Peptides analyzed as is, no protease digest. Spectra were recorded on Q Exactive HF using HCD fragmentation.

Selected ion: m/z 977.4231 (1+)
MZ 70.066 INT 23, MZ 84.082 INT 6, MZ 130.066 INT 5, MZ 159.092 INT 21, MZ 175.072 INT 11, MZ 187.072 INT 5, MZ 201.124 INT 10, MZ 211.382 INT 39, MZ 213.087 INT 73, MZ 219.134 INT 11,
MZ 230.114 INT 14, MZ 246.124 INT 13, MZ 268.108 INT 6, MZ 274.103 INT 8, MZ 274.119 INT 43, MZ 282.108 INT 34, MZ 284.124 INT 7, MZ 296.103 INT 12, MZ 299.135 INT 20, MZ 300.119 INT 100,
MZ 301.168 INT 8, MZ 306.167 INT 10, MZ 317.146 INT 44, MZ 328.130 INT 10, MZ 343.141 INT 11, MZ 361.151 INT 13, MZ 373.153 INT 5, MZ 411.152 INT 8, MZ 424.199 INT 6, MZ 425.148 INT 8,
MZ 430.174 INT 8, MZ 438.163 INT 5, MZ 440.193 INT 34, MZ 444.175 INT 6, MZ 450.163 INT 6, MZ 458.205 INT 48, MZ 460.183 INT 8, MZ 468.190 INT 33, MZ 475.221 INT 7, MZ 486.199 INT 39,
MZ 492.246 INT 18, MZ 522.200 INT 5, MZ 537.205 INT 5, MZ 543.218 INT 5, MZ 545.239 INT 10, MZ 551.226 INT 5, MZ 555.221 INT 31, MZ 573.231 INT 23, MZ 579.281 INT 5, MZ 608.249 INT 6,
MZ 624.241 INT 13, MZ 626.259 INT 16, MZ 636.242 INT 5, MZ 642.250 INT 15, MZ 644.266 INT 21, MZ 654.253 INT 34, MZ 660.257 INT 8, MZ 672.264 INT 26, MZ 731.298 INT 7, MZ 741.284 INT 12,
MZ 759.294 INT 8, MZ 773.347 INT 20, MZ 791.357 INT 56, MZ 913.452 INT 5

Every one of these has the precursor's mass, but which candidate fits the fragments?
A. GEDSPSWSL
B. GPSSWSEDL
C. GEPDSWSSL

Answer: C
The counts of b and y ions that match are 5 for A, 1 for B and 9 for C.

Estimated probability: 99%
Explained peaks: 300.119 = int(PDS) | 791.357 = y7 | 486.199 = int(PDSW) | 282.108 = int(PDS-H2O) | 654.253 = b6-H2O | 672.264 = b6 | 70.066 = immonium P | 573.231 = int(PDSWS) | 644.266 = a6 | 159.092 = immonium W | 773.347 = y7-H2O | 492.246 = y4 | 361.151 = int(SWS) | 741.284 = b7-H2O | 343.141 = int(SWS-H2O) | 219.134 = y2 | 306.167 = y3 | 201.124 = y2-H2O | 759.294 = b7 | 284.124 = b3 | 731.298 = a7 | 187.072 = b2 | 579.281 = y5